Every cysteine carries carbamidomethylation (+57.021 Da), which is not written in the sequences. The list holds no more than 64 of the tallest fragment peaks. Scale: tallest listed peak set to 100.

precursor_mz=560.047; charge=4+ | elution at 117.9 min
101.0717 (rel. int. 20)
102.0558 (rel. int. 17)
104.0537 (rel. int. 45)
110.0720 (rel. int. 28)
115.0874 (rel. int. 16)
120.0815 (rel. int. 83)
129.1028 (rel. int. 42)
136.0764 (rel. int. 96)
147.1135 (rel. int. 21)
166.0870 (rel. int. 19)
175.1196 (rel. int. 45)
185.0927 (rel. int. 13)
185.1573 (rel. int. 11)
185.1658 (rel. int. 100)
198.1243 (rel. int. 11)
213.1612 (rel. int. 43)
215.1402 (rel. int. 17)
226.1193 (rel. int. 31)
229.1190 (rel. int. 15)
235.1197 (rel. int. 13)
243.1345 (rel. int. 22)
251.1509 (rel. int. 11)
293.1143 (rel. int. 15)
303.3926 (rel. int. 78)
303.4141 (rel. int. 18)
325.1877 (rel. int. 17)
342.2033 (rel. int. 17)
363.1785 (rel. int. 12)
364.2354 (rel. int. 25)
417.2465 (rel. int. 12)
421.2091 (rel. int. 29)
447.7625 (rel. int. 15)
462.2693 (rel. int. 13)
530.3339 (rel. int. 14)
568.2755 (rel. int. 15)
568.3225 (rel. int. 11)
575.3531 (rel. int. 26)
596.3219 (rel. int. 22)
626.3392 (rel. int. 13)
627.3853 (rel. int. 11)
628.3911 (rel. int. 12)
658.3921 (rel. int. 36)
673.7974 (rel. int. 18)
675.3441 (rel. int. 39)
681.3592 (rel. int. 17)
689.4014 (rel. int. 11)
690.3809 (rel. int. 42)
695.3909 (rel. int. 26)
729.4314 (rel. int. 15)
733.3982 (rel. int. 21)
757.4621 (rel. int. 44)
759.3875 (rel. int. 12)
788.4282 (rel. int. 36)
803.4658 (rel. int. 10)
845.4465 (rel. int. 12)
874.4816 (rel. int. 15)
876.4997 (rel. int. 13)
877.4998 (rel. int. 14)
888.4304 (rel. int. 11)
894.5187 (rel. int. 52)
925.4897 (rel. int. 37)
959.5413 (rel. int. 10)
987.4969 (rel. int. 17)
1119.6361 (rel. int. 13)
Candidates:
1. VPHTLFYEMPQHVQLLER - 99%
Modifications: none
Bond coverage: 9 of 17
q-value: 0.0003
Protein: von Willebrand factor A domain-containing protein 8 (c12.2, M9PHH0)
Position in protein: 743-760
Taxon: Drosophila melanogaster
Neutral mass: 2236.159 Da
Marked peaks: 175.1196 [y1], 417.2465 [y3], 530.3339 [y4], 658.3921 [y5], 757.4621 [y6], 894.5187 [y7], 447.7625 [y7(2+)], 1119.6361 [y9], 695.3909 [b6], 987.4969 [b8], 876.4997 [y7-18], 877.4998 [y7-17], 681.3592 [y11-18(2+)], 363.1785 [internal PQH], 596.3219 [internal PHTLF], 759.3875 [internal PHTLFY], 101.0717 [immonium Q], 102.0558 [immonium E], 104.0537 [immonium M], 110.0720 [immonium H], 120.0815 [immonium F], 136.0764 [immonium Y]

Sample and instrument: This sample is of Drosophila melanogaster origin. Protease: trypsin. Fragmentation by HCD.